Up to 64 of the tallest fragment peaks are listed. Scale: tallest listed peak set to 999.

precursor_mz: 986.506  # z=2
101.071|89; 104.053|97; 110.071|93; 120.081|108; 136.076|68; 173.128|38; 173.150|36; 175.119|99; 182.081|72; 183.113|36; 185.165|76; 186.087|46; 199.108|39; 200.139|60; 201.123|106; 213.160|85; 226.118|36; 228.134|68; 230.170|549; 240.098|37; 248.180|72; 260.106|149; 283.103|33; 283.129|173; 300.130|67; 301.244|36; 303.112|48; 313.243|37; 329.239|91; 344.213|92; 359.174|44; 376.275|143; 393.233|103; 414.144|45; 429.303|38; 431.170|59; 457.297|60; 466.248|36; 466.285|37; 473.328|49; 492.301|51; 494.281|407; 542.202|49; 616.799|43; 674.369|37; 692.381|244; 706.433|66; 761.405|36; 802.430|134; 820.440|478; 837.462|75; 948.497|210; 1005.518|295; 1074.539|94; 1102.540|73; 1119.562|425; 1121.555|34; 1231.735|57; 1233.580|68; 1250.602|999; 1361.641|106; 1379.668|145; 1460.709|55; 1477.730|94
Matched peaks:
y1 +Y 182.08
y2 +T 283.13
b1 +(tmt)-Y 393.23
b2 +T 494.28
b4 +PT 692.38
b5 +Q 820.44
b6 +Q 948.50
b7 +G 1005.52
b8 +N 1119.56
b9 +M 1250.60
b11 +QV 1477.73
b4-H2O 674.37
b5-H2O 802.43
b8-NH3 1102.54
b9-NH3 1233.58
b10-NH3 1361.64
b11-NH3 1460.71
a2 466.29
int(VT-CO) 173.13
int(VT-H2O) 183.11
int(VL-CO) 185.17
int(QG) 186.09
int(TP) 199.11
int(QV-CO) 200.14
int(VT) 201.12
int(VL) 213.16
int(QV) 228.13
int(MQ) 260.11
int(QGN) 300.13
int(GNM) 303.11
int(MQV) 359.17
int(QGNM) 431.17
immonium Q 101.07
immonium M 104.05
immonium Y 136.08
tag ion 230.17
Call: (tmt)-YTPTQQGNMQVLVTY
Conf.: almost certain
PTMs: a TMT 6/10/11-plex tag on the N-terminus; Intensity explained: 76%; Cleavages seen: 11 of 14; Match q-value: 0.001; From protein: Filamin-B (FLNB, O75369); Residues: 910-924; Organism: Homo sapiens; Stretches of unproven order: P3-T4, Q10-V11, L12-V13

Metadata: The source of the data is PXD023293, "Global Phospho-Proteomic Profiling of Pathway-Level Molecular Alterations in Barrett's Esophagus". Origin (species): Homo sapiens. Recorded for this sample: material: esophageal biopsy; multiplexed: Barrett's esophagus, paired adjacent normal and non-Barrett's control biopsies. Cleavage enzyme: trypsin. MS instrument: Q Exactive HF-X. Where isotope peaks gave a fragment's charge, it was converted to its singly charged m/z.